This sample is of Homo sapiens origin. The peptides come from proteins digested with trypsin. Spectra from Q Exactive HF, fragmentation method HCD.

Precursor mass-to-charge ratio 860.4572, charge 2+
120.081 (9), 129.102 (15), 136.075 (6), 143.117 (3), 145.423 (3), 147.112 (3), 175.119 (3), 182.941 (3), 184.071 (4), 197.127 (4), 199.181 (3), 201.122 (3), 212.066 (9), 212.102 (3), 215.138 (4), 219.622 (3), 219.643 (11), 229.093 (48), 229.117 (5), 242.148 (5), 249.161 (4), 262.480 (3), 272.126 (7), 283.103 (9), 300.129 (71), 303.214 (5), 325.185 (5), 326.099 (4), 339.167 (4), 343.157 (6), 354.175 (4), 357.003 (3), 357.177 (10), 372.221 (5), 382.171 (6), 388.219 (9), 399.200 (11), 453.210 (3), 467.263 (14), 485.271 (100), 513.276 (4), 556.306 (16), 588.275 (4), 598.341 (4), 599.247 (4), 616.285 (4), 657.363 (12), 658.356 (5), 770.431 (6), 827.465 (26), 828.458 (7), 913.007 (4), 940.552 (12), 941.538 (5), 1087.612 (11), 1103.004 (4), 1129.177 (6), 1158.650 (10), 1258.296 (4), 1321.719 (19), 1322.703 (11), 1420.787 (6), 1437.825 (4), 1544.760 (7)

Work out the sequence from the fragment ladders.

The precursor sits at m/z 860.4572 with charge 2+, so the neutral mass is 1718.900 Da.

y ladder, read from the C-terminal end, beginning with water plus a proton (19.018):
y1 147.112: +128.094 = K
y ion 388.219: +241.107 = an unread stretch
y ion 485.271: +97.052 = P
y ion 556.306: +71.035 = A
y ion 657.363: +101.057 = T
y ion 770.431: +113.068 = L/I
y ion 827.465: +57.034 = G
y ion 940.552: +113.087 = L/I
y ion 1087.612: +147.060 = F
y ion 1158.650: +71.038 = A
y ion 1321.719: +163.069 = Y
y ion 1420.787: +99.068 = V
Remainder from the last y ion to MH+: 299.12 = an unread stretch

b series from the N-terminal end, starting value H+ (1.007):
b2 229.093: +228.086 = possibly M + P, or N + N
b3 300.129: +71.036 = A
b4 399.200: +99.071 = V

Putting the steps together: <gap 228.086>AVYAFLGLTAP<gap 241.107>K. This is not a full sequence. L = Leu or Ile.

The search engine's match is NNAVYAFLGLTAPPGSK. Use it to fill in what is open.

- NN: calculated 228.086, observed 228.086
- PGS: calculated 241.106, observed 241.107
The peptide's calculated mass is 1718.899 Da.

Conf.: confident
Peak annotations: 147.11 (y1) | 388.22 (y4) | 485.27 (y5) | 556.31 (y6) | 657.36 (y7) | 770.43 (y8) | 827.47 (y9) | 940.55 (y10) | 1087.61 (y11) | 1158.65 (y12) | 1321.72 (y13) | 1420.79 (y14) | 229.09 (b2) | 300.13 (b3) | 399.20 (b4) | 129.10 (y1-H2O) | 467.26 (y5-H2O) | 212.07 (b2-NH3) | 283.10 (b3-NH3) | 382.17 (b4-NH3) | 616.29 (b6-NH3) | 197.13 (LT-H2O internal) | 215.14 (LT internal) | 339.17 (PPGS internal) | 120.08 (imm F) | 136.08 (imm Y)